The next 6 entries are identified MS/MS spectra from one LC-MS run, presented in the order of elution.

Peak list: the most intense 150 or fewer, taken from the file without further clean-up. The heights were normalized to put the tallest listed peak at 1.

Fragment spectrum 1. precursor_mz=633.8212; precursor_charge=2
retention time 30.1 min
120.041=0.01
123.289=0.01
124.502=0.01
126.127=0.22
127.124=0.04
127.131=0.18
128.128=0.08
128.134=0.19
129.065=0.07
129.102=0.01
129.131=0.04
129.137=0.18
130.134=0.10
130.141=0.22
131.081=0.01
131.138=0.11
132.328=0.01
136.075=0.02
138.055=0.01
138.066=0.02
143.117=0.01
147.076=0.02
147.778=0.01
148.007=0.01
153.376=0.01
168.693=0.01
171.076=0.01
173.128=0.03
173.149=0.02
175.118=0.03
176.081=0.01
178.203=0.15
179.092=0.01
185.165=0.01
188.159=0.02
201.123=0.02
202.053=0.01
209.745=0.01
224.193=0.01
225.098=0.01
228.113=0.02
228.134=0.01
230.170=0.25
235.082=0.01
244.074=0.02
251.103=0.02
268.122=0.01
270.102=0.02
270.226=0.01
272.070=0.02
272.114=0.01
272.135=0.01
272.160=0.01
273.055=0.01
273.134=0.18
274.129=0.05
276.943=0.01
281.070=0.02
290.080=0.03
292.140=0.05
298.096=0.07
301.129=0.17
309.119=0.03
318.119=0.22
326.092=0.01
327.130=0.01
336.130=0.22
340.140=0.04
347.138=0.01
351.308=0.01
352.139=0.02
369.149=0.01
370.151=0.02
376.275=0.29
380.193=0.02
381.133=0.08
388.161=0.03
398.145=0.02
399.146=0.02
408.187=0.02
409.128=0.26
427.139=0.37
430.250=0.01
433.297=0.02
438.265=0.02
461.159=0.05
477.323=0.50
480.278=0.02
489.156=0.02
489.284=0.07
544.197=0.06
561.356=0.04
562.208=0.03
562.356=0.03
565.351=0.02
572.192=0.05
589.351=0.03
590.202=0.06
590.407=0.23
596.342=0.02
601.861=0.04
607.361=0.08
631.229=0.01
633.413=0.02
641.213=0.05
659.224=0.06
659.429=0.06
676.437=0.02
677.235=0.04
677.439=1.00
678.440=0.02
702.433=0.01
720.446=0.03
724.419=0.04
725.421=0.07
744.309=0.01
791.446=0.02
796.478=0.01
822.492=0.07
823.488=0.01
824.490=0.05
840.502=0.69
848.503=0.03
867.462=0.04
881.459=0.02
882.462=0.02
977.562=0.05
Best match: EC(+57.02)HYSITK(+229.16)
Probability correct: 99%
Alternative assignments: none close
Protein match: Cysteine sulfinic acid decarboxylase (Csad, Q9DBE0) | Protein positions: 189-196
Annotation: reporter 126.127, reporter 127.124, reporter 127.131, reporter 128.128, reporter 128.134, reporter 129.131, reporter 129.137, reporter 130.134, reporter 130.141, reporter 131.138, imm(Y) 136.075, int SI-CO 173.128, int SI 201.123, tag ion 230.170, int YS 251.103, int C(+57.02)H-CO 270.102, b2-H2O+ 272.070, int HY-CO 273.134, b2+ 290.080, int C(+57.02)H 298.096, int HY 301.129, int HYS-H2O 370.151, y1+ 376.275, int HYS 388.161, b3-H2O+ 409.128, b3+ 427.139, int C(+57.02)HY 461.159, y2+ 477.323, y6-H2O++ 480.278, y6++ 489.284, a4+ 562.208, b4-H2O+ 572.192, b4+ 590.202, y3+ 590.407, b5-H2O+ 659.224, y4-H2O+ 659.429, b5+ 677.235, y4+ 677.439, y4+ iso1 678.440, y5-H2O+ 822.492, y5-H2O+ iso1 823.488, y5+ 840.502, y6+ 977.562

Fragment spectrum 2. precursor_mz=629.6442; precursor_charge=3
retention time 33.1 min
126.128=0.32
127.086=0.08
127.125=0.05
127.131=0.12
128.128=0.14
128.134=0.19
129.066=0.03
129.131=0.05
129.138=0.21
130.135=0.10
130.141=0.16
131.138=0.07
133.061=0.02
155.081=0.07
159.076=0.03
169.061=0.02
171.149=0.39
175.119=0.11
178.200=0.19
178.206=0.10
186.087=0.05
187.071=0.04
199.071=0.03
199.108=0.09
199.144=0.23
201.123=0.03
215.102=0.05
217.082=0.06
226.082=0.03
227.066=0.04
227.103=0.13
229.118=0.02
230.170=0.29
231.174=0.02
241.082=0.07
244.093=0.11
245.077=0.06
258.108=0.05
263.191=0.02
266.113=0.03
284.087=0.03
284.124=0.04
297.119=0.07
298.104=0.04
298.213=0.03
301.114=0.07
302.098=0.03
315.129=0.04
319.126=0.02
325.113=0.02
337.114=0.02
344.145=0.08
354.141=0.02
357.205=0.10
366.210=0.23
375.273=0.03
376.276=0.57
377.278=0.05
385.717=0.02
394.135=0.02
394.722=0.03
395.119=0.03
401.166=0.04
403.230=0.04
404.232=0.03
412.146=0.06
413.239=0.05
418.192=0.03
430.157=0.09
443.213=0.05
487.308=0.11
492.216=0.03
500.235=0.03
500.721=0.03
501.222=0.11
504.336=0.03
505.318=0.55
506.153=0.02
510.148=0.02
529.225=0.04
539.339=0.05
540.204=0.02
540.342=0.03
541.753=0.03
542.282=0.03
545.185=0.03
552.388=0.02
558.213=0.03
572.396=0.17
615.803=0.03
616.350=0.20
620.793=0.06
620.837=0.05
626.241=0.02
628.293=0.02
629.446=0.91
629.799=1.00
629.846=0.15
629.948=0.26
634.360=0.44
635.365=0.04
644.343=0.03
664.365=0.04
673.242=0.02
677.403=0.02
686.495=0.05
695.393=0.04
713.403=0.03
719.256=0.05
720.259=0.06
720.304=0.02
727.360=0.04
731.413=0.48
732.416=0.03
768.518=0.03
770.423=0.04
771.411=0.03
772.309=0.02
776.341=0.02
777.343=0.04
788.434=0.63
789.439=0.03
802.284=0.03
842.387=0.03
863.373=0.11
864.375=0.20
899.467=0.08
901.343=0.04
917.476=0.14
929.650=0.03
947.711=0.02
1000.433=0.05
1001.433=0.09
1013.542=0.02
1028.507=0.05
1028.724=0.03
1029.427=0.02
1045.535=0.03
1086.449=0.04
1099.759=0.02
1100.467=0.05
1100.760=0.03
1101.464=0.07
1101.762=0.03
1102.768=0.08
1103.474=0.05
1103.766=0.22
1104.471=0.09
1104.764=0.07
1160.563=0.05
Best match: VVVDEGQDQEGPEEK(+229.16)
Probability correct: 99%
Alternative assignments: none close
Protein match: Solute carrier family 38 member 10 (Slc38a10, Q5I012) | Protein positions: 506-520
Annotation: reporter 126.128, int GP-CO 127.086, reporter 127.125, reporter 127.131, reporter 128.128, reporter 128.134, reporter 129.131, reporter 129.138, reporter 130.135, reporter 130.141, reporter 131.138, int GP 155.081, int EG-CO 159.076, int EG-H2O 169.061, a2+ 171.149, int GQ 186.087, int EG 187.071, int PE-CO 199.108, b2+ 199.144, int VD 215.102, int DE-CO 217.082, int DE-H2O 227.066, int PE 227.103, tag ion 230.170, tag ion iso1 231.174, int QD 244.093, int DE 245.077, int QE 258.108, int EGP-H2O 266.113, int DEG-H2O 284.087, int EGP 284.124, int EGQ-H2O 297.119, b3+ 298.213, int GQD 301.114, int DEG 302.098, int EGQ 315.129, int VDE 344.145, y4-H2O++ 357.205, y4++ 366.210, y1+ 376.276, y1+ iso1 377.278, y5-H2O++ 385.717, y5++ 394.722, int VDEG 401.166, b4+ 413.239, int DEGQ 430.157, int VVDE 443.213, y2-H2O+ 487.308, y2+ 505.318, b5+ 542.282, y3-H2O+ 616.350, y3+ 634.360, y3+ iso1 635.365, y4-H2O+ 713.403, b7+ 727.360, y4+ 731.413, y4+ iso1 732.416, y5-H2O+ 770.423, y5-NH3+ 771.411, y5+ 788.434, y5+ iso1 789.439, b8+ 842.387, y6-H2O+ 899.467, y6+ 917.476, y7-NH3+ 1028.507, y7+ 1045.535, y8+ 1160.563

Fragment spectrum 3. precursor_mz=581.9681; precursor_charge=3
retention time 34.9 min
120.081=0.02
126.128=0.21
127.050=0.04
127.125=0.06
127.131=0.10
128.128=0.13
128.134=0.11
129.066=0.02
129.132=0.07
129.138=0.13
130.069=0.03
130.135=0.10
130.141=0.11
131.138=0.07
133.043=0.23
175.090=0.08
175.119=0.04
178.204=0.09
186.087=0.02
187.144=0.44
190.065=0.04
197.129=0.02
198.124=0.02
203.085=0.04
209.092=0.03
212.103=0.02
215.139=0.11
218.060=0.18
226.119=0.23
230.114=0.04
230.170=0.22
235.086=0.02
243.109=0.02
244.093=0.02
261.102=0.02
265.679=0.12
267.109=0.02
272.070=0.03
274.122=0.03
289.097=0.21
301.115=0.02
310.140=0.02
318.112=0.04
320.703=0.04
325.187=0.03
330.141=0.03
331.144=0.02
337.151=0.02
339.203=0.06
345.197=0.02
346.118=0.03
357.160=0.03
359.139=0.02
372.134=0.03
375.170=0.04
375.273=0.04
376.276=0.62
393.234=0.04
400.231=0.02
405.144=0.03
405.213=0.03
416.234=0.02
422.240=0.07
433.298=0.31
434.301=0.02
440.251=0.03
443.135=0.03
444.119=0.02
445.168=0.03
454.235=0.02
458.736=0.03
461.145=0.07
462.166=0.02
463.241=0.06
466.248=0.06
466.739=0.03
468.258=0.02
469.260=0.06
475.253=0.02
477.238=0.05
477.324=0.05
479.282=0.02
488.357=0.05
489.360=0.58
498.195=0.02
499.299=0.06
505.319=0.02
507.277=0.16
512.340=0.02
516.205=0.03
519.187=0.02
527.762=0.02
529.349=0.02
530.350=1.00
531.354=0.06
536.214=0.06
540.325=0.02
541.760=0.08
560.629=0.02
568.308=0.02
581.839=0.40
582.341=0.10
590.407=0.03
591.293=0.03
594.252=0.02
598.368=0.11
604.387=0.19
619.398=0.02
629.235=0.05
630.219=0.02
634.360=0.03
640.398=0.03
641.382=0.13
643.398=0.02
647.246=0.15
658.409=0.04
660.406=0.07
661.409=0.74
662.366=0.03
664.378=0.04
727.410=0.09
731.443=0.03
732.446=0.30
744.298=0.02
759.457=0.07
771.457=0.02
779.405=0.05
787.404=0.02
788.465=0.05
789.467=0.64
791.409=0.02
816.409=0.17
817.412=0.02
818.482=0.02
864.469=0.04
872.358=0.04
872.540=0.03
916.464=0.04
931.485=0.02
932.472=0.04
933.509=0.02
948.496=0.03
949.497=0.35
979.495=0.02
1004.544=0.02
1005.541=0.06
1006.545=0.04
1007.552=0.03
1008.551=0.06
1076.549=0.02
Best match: MADSGGQPQLTQPGK(+229.16)
Probability correct: 99%
Alternative assignments: none close
Protein match: Protein NDRG2 (Ndrg2, Q9QYG0) | Protein positions: 288-302
Annotation: reporter 126.128, reporter 127.125, reporter 127.131, reporter 128.128, reporter 128.134, reporter 129.132, reporter 129.138, reporter 130.135, reporter 130.141, reporter 131.138, a2+ 175.090, b2+ 203.085, tag ion 230.170, int GGQ 243.109, y3++ 265.679, b3+ 318.112, int SGGQ 330.141, int PQL 339.203, y1+ 376.276, b4+ 405.144, y2+ 433.298, y2+ iso1 434.301, int PQLT 440.251, b5+ 462.166, y3-H2O+ 512.340, b6+ 519.187, y3+ 530.350, y3+ iso1 531.354, y8-H2O++ 540.325, int PQLTQ 568.308, b7-H2O+ 629.235, b7-NH3+ 630.219, y4-H2O+ 640.398, y4-NH3+ 641.382, b7+ 647.246, y4+ 658.409, b8+ 744.298, y5+ 759.457, b9+ 872.358, y6+ 872.540

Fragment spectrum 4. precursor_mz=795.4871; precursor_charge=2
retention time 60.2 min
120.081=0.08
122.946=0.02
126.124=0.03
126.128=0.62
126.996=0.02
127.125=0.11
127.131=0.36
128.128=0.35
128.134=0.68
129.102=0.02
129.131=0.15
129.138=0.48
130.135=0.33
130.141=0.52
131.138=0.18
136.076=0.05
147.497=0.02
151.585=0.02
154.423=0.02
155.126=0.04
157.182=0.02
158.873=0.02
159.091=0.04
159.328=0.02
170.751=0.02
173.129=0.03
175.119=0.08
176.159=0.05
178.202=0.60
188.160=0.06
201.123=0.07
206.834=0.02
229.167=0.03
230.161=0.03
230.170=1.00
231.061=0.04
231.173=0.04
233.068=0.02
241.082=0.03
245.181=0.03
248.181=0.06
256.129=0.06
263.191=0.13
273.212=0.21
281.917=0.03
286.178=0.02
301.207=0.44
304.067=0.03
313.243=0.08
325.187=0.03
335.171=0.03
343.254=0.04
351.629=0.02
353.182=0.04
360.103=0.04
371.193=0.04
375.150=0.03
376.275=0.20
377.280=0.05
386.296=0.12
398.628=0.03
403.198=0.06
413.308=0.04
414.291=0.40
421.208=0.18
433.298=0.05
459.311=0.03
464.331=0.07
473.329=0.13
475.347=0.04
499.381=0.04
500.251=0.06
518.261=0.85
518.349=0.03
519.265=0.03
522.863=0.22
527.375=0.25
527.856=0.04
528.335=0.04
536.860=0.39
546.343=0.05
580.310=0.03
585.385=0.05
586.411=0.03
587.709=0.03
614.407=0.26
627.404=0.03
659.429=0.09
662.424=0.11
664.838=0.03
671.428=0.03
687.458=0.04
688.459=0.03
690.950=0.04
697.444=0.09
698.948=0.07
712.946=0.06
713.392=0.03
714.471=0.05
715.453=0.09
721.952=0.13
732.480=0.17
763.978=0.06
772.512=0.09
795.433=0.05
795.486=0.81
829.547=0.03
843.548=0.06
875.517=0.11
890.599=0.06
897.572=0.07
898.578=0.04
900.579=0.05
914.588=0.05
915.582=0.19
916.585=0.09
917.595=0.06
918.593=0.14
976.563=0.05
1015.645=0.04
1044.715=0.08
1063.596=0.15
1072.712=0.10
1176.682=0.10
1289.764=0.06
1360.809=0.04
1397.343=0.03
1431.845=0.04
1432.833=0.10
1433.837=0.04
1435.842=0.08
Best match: (+229.16)-AILSTK(+229.16)PPGTF
Probability correct: 99%
Alternative assignments: none close
Protein match: Signal transducer and activator of transcription 3 (Stat3, P42227) | Protein positions: 596-606
Annotation: imm(F) 120.081, reporter 126.124, reporter 126.128, reporter 127.125, reporter 127.131, reporter 128.128, reporter 128.134, reporter 129.131, reporter 129.138, reporter 130.135, reporter 130.141, reporter 131.138, int LS-CO 173.129, int LS 201.123, tag ion 230.170, tag ion iso1 231.173, int PGT 256.129, a1+ 273.212, b1+ 301.207, int PPGT 353.182, a2+ 386.296, y4-H2O+ 403.198, b2+ 414.291, y4+ 421.208, int TK(+229.16) 459.311, a3+ 499.381, y5-H2O+ 500.251, y5+ 518.261, y5+ iso1 519.265, b3+ 527.375, b6-H2O++ 527.856, int STK(+229.16)-H2O 528.335, b6++ 536.860, int STK(+229.16) 546.343, b7++ 585.385, a4+ 586.411, b4+ 614.407, int LSTK(+229.16) 659.429, b9++ 662.424, a5+ 687.458, a5+ iso1 688.459, b5-H2O+ 697.444, b10++ 712.946, b5+ 715.453, precursor++ 795.486, y6+ 875.517, y7+ 976.563, a6+ 1044.715, y8+ 1063.596, b6+ 1072.712, y9+ 1176.682, y10+ 1289.764

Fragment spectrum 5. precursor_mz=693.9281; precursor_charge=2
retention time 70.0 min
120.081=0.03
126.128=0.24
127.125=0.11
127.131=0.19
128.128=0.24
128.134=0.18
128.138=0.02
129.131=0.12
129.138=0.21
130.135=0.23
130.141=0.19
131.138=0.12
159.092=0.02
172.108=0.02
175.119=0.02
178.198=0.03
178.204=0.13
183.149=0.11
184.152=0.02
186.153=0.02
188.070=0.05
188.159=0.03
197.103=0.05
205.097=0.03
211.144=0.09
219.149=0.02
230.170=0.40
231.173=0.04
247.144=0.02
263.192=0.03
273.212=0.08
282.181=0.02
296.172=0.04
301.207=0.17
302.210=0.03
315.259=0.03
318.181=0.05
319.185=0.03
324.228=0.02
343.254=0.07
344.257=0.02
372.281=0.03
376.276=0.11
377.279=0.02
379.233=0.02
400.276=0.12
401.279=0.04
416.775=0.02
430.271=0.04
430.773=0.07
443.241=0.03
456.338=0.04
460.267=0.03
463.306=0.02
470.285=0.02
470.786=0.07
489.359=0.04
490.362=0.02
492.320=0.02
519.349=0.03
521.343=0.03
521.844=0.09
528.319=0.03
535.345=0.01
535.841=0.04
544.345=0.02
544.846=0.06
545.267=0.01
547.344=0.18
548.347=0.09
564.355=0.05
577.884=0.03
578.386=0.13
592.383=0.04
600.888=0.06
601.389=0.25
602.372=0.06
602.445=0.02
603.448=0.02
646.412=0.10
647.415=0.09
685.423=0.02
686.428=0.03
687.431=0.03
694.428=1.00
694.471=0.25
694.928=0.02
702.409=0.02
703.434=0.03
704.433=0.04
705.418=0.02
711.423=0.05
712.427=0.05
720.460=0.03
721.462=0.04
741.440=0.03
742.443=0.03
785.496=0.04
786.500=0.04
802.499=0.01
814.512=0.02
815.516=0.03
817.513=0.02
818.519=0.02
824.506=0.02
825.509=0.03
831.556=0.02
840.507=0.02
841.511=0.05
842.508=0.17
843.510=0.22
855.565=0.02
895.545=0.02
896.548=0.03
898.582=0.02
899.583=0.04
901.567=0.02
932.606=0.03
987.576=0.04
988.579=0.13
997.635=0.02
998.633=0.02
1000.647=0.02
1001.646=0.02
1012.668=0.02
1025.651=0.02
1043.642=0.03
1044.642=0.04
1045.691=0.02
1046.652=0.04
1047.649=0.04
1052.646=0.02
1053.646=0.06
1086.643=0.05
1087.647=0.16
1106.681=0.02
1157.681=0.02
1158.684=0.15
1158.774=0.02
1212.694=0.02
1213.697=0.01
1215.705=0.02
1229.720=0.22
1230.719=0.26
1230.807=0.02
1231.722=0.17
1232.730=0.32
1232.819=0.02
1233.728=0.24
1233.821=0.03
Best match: (+229.16)-AVFVGRPIIW
Probability correct: 99%
Alternative assignments: none close
Protein match: 2-Hydroxyacid oxidase 1 (Hao1, Q9WU19) | Protein positions: 310-319
Annotation: imm(F) 120.081, reporter 126.128, reporter 127.125, reporter 127.131, reporter 128.128, reporter 128.134, reporter 128.138, reporter 129.131, reporter 129.138, reporter 130.135, reporter 130.141, reporter 131.138, imm(W) 159.092, y1+ 205.097, tag ion 230.170, tag ion iso1 231.173, a1+ 273.212, b1+ 301.207, b1+ iso1 302.210, y2+ 318.181, int PII 324.228, a2+ 372.281, b2+ 400.276, b2+ iso1 401.279, b6++ 430.271, int FVGR 460.267, b7-NH3++ 470.285, a3+ 519.349, y4+ 528.319, b3+ 547.344, b3+ iso1 548.347, b4+ 646.412, b4+ iso1 647.415, b5+ 703.434, y6+ 741.440, y7+ 840.507, b6-NH3+ 842.508, y8+ 987.576, b8-NH3+ 1052.646, y9+ 1086.643

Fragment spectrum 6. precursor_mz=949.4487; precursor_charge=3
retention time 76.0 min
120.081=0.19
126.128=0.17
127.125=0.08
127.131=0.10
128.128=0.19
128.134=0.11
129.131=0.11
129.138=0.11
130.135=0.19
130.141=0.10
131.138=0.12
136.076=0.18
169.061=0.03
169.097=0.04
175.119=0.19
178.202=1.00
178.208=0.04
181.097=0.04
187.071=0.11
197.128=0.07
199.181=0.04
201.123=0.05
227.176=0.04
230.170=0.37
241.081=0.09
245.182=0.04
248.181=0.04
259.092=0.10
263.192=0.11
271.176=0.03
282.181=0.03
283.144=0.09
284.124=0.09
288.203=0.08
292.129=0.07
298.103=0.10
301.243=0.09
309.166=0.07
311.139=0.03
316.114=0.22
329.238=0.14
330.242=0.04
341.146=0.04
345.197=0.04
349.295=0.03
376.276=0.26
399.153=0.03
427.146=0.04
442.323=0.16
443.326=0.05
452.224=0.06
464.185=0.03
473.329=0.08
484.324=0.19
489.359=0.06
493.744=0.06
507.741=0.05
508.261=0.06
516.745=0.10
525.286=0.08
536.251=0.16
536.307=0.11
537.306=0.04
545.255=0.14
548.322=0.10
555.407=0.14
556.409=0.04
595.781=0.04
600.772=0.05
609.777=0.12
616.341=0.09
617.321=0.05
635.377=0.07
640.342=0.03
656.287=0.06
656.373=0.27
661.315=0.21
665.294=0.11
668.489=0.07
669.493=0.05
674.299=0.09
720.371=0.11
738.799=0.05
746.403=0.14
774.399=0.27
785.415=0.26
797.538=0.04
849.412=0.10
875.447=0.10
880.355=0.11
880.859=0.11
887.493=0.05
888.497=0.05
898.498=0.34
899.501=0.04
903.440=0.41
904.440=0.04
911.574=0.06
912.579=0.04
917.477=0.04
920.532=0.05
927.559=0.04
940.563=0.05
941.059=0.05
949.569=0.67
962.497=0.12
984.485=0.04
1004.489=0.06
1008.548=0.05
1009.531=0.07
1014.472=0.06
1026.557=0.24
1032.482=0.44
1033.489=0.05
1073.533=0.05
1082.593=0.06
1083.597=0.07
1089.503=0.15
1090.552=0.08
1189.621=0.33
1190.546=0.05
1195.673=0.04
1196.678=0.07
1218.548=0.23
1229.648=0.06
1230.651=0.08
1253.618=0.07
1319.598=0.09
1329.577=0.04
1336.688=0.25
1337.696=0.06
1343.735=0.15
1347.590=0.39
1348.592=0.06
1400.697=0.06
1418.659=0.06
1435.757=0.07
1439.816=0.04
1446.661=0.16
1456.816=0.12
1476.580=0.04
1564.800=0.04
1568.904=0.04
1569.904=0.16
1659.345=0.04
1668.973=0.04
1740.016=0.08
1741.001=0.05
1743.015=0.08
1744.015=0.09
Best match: (+229.16)-DYH(+15.99)IEEGEEVFYQLEGDM(+15.99)ILR
Probability correct: 90%
Alternative assignments: none close
Protein match: 3-hydroxyanthranilate 3,4-dioxygenase (Haao, Q78JT3) | Protein positions: 45-65
Annotation: imm(F) 120.081, reporter 126.128, reporter 127.125, reporter 127.131, reporter 128.128, reporter 128.134, reporter 129.131, reporter 129.138, reporter 130.135, reporter 130.141, reporter 131.138, imm(Y) 136.076, y1+ 175.119, tag ion 230.170, y2-NH3+ 271.176, y2+ 288.203, int EEG-H2O 298.103, int EEG 316.114, b1+ 345.197, b5++ 452.224, y4-CH4SO+ 484.324, b6-H2O++ 507.741, b2+ 508.261, b6++ 516.745, b7-H2O++ 536.251, b7++ 545.255, y4+ 548.322, b8-H2O++ 600.772, b8++ 609.777, y6-CH4SO+ 656.373, b3+ 661.315, b9-H2O++ 665.294, b9++ 674.299, y6+ 720.371, a4+ 746.403, b4+ 774.399, y7-CH4SO+ 785.415, y7+ 849.412, a5+ 875.447, y8-CH4SO+ 898.498, y8-CH4SO+ iso1 899.501, b5+ 903.440, b5+ iso1 904.440, y8+ 962.497, a6+ 1004.489, b6-H2O+ 1014.472, y9-CH4SO+ 1026.557, b6+ 1032.482, b6+ iso1 1033.489, y9-NH3+ 1073.533, b7+ 1089.503, y9+ 1090.552, y10-CH4SO+ 1189.621, a8+ 1190.546, b8+ 1218.548, y10+ 1253.618, a9+ 1319.598, b9-H2O+ 1329.577, y11-CH4SO+ 1336.688, y11-CH4SO+ iso1 1337.696, b9+ 1347.590, b9+ iso1 1348.592, y11+ 1400.697, a10+ 1418.659, y12-CH4SO+ 1435.757, b10+ 1446.661, y13-CH4SO+ 1564.800

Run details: Sample source (organism): Mus musculus. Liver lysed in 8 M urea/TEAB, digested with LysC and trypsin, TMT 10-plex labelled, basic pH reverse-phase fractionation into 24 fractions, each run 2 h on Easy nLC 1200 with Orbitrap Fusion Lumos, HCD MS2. Experimental condition: run type: fraction series; material: liver; genotype: Hlcs floxed; time: 24 h fasted; tmt mix: eGFP-injected control and iCre-injected Hlcs liver knockout; fraction: 24. Peptides were produced with trypsin as the protease. Spectra were recorded on Orbitrap Fusion Lumos using HCD fragmentation.